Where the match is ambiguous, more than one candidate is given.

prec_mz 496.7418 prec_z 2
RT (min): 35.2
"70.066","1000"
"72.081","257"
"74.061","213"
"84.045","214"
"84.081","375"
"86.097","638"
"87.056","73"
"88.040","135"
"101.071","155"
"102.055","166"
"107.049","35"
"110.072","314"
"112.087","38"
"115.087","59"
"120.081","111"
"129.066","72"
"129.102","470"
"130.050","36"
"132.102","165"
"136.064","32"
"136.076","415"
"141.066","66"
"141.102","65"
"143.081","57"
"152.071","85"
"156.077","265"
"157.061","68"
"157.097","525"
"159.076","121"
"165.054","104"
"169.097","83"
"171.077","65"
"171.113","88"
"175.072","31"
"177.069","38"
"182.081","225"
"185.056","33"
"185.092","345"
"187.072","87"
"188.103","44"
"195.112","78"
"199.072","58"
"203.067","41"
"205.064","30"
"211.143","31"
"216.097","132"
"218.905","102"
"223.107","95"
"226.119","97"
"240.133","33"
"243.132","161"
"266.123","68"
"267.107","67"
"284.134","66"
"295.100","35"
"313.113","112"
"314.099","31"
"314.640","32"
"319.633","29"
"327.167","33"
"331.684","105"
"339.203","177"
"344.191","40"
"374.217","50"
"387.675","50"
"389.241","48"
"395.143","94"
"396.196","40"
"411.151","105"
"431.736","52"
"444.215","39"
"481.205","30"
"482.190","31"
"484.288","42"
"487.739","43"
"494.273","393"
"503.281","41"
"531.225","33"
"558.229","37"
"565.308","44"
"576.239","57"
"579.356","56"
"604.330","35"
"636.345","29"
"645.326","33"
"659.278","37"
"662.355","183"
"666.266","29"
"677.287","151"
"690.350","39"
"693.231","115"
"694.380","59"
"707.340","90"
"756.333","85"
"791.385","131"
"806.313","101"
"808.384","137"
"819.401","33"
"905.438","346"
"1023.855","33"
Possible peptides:
  SPTCTNKEL (secure, 98%)
PTMs: none; Calculated monoisotopic mass: 991.4644 Da; Precursor error: +4.6 ppm; Share of listed intensity explained: 39%; Cleavages seen: 7 of 8; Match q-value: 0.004; Order not shown by the fragments: K7-E8
Fragment assignments: 132.10 = y1, 389.24 = y3, 503.28 = y4, 604.33 = y5, 707.34 = y6, 808.38 = y7, 905.44 = y8, 185.09 = b2, 243.13 = y2-18, 444.22 = y8-18^2+, 157.10 = a2, 487.74 = precursor-18^2+, 344.19 = internal-TNK, 70.07 = immonium P, 74.06 = immonium T, 84.05 = immonium E-18, 84.08 = immonium K-17, 86.10 = immonium L/I, 87.06 = immonium N, 102.06 = immonium E

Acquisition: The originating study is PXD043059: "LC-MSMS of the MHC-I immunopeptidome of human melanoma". The material is from Homo sapiens. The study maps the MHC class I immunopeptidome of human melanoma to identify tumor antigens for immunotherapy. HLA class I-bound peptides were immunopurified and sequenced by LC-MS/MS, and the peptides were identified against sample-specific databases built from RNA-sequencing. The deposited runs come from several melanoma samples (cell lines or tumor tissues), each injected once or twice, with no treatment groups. The sample: extract: MHC class I immunoprecipitated peptides. No digest: the peptides were measured without adding a protease. MS used: orbitrap.